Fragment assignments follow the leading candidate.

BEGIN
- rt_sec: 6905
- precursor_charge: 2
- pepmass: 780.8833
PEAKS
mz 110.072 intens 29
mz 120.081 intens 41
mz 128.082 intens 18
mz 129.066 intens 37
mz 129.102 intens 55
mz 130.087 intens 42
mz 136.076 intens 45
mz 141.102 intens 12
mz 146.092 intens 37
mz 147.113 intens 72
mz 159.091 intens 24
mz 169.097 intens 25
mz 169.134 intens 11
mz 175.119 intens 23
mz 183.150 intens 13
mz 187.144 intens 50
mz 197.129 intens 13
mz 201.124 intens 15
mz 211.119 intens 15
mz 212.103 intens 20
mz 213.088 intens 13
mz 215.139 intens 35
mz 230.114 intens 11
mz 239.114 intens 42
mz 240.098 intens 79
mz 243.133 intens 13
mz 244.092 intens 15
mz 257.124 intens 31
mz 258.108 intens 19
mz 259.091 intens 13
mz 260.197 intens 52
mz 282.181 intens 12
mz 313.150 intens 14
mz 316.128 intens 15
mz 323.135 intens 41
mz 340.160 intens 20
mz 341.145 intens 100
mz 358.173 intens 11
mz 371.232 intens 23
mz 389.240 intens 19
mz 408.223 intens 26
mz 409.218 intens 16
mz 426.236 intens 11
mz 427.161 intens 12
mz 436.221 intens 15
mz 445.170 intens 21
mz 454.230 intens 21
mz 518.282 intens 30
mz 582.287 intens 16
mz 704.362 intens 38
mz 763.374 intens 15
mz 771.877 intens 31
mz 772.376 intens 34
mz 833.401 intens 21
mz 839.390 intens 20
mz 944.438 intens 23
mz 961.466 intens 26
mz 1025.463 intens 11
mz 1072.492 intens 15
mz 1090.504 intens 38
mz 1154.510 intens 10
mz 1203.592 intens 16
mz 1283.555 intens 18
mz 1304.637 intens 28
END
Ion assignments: 147.11: y1, 260.20: y2, 389.24: y3, 518.28: y4, 704.36: y5, 833.40: y6, 961.47: y7, 1090.50: y8, 1203.59: y9, 1304.64: y10, 257.12: b2, 358.17: b3, 129.10: y1-H2O, 130.09: y1-NH3, 371.23: y3-H2O, 944.44: y7-NH3, 1072.49: y8-H2O, 239.11: b2-H2O, 240.10: b2-NH3, 340.16: b3-H2O, 341.15: b3-NH3, 454.23: b4-NH3, 582.29: b5-H2O, 839.39: b7-H2O, 1025.46: b8-H2O, 1154.51: b9-H2O, 1283.56: b10-H2O, 771.88: prec-H2O++, 187.14: internal-TL-CO, 197.13: internal-TL-H2O, 212.10: internal-QT-H2O, 215.14: internal-TL, 230.11: internal-QT, 243.13: internal-LE, 258.11: internal-EQ, 259.09: internal-EE, 316.13: internal-EW, 427.16: internal-EWE-H2O, 445.17: internal-EWE, 159.09: imm. W, 772.38: prec-H2O++ M+1
Possible identities:
1) QQTLEQEWEELK	secure, 99%
Calculated mass: 1559.7468 Da; Share of listed intensity explained: 70%; Bond coverage: 10 of 11; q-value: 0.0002; Source protein: Spectrin beta chain (sma-1, G5EFW3); Organism: Caenorhabditis elegans; Residues whose order the peaks leave open: none

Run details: The study covers Caenorhabditis elegans and Homo sapiens. Digest: trypsin. Data were collected with HCD fragmentation on Q Exactive HF.